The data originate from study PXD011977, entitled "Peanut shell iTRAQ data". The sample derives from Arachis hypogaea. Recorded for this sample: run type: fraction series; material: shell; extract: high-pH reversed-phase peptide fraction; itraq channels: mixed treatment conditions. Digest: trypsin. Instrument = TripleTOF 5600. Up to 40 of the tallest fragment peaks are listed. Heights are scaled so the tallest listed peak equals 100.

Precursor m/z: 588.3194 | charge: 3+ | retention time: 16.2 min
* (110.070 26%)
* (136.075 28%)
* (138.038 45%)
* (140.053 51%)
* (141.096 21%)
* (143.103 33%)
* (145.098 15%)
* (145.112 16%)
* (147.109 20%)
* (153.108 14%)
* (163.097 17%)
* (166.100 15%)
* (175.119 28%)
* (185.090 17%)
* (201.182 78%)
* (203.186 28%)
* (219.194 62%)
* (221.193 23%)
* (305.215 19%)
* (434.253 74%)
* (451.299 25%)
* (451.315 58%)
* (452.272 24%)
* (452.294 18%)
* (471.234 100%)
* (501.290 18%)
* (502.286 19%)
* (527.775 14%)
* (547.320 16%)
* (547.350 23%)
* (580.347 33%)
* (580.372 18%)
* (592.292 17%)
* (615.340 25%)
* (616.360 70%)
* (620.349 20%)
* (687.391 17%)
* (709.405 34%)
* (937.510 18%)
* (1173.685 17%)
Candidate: (itraq8)-EFQLDM(ox)PMK(itraq8) (low); (itraq8)-EFQLDMPM(ox)K(itraq8) (low)
The site of the modification is ambiguous.
Peak labels for the leading candidate:
451.315	y1
471.234	y5^2
527.775	y6^2
434.253	b1
937.510	b5